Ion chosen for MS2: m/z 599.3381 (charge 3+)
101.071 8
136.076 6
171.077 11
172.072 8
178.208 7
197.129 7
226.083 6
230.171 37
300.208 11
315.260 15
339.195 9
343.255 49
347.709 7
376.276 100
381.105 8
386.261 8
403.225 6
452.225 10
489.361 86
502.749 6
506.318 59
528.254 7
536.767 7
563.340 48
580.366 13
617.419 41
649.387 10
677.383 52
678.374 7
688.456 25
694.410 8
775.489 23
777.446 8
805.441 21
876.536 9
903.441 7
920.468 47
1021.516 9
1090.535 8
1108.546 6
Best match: [TMT6plex]-IYGNQDTSAQLK[TMT6plex] - very high
PTMs: a TMT 6/10/11-plex tag on the N-terminus and a TMT 6/10/11-plex tag on K12; Share of listed intensity explained: 83%; Taxon: Felis catus; Residues the ladder does not order: none
Assigned peaks: 101.071 is Imm-Q, 136.076 is Imm-Y, 172.072 is int. GN, 230.171 is intact tag, 315.260 is a1+, 343.255 is b1+, 376.276 is y1+, 489.361 is y2+, 506.318 is b2+, 563.340 is b3+, 617.419 is y3+, 649.387 is a4+, 677.383 is b4+, 688.456 is y4+, 775.489 is y5+, 777.446 is a5+, 805.441 is b5+, 876.536 is y6+, 903.441 is b6-NH3+, 920.468 is b6+, 1021.516 is b7+, 1090.535 is b8-H2O+, 1108.546 is b8+

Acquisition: The analysed material came from Felis catus. Protease used: trypsin. Recorded on Orbitrap Fusion Lumos.